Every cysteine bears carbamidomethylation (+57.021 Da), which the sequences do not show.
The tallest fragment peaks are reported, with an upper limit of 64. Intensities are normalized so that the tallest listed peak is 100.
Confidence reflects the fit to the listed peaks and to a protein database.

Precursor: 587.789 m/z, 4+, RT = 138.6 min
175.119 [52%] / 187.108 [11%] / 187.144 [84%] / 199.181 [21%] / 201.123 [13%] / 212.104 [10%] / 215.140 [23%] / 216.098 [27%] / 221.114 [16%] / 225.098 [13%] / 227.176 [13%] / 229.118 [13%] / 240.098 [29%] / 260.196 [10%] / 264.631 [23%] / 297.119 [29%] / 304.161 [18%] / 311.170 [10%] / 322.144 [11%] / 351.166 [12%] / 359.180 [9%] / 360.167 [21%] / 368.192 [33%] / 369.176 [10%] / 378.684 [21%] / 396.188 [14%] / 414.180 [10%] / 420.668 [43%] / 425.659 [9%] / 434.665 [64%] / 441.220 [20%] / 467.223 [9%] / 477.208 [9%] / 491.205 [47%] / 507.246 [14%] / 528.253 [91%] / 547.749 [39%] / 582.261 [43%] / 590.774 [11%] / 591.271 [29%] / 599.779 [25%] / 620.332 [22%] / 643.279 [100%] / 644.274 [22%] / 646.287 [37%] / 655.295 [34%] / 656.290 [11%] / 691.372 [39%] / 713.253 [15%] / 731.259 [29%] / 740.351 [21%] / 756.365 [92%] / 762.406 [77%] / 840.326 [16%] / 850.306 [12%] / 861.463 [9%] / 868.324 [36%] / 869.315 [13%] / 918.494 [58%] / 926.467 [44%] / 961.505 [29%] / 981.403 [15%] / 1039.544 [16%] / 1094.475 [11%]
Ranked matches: {"(+42.01)-SFHDDSHILSQLGILDSHER": "99%"}
Modified residues: acetylation on the N-terminus | Share of listed intensity explained: 61% | Bonds covered: 15 of 19 | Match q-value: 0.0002 | Protein match: Permeability-Determining Transcription Factor (pdtf-1, Q22806) | Observed mass: 2347.127 Da | Stretches of unproven order: S1-H3, D4-S6
Fragment matches:
| m/z | ion |
|---|---|
| 175.119 | y1 |
| 199.181 | int(IL-CO) |
| 201.123 | int(LS) |
| 216.098 | int(SQ) |
| 221.114 | y3++ |
| 225.098 | int(SH) |
| 227.176 | int(IL) |
| 229.118 | int(LD) |
| 264.631 | y4++ |
| 304.161 | y2 |
| 322.144 | y5++ |
| 378.684 | y6++ |
| 414.180 | b3 |
| 425.659 | b7-H2O++ |
| 434.665 | b7++ |
| 441.220 | y3 |
| 491.205 | b8++ |
| 528.253 | y4 |
| 547.749 | b9++ |
| 582.261 | b10-H2O++ |
| 591.271 | b10++ |
| 643.279 | y5 |
| 646.287 | b11-H2O++ |
| 655.295 | b11++ |
| 713.253 | b6-H2O |
| 731.259 | b6 |
| 740.351 | b13++ |
| 756.365 | y6 |
| 840.326 | a7 |
| 850.306 | b7-H2O |
| 868.324 | b7 |
| 926.467 | y8 |
| 981.403 | b8 |
| 1039.544 | y9 |
| 1094.475 | b9 |

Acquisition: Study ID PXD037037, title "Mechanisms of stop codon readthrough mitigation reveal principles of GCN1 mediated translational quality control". The study's record names Caenorhabditis elegans and Homo sapiens. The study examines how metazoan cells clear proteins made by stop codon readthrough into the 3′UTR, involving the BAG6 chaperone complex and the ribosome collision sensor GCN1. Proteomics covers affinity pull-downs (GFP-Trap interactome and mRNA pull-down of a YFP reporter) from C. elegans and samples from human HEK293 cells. Enzyme: trypsin. Spectra from Q Exactive HF, fragmentation method HCD.